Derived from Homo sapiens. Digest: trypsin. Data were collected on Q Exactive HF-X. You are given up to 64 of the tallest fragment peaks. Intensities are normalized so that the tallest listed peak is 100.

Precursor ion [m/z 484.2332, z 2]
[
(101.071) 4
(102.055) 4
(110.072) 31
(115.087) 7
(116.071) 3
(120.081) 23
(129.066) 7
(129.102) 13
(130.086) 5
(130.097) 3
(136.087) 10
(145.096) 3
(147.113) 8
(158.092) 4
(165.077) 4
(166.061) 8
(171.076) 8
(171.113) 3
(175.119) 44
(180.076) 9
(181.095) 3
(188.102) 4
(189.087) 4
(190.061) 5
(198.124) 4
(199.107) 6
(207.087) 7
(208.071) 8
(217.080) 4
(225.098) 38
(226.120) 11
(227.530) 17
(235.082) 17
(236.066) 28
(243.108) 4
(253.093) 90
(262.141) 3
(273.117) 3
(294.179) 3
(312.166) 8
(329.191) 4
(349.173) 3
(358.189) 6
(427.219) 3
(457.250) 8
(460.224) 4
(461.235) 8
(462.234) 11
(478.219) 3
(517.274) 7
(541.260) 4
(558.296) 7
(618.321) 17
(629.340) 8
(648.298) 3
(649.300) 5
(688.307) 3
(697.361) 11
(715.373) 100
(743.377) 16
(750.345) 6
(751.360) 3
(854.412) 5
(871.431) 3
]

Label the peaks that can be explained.
y6 (715.373), b2 (253.093), y1 (175.119), a2 (225.098), imm H (110.072), b2-H2O (235.082), y5 (618.321), y6-H2O (697.361), y4 (517.274), internal PT (199.107), y6++ (358.189), y1-NH3 (158.092), internal PTLND (541.260), internal PT-CO (171.113), y2-NH3 (273.117)

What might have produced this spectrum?
DHPTLNDR
How sure: 99%
Other possibilities: n/a

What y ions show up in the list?
y1, y4, y5 and y6.

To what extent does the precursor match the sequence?
The error is -0.1 ppm, given a calculated m/z of 484.2332.

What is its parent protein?
Serine/threonine-protein kinase tousled-like 2 (TLK2, Q86UE8), residues 454 to 461.

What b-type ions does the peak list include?
b2.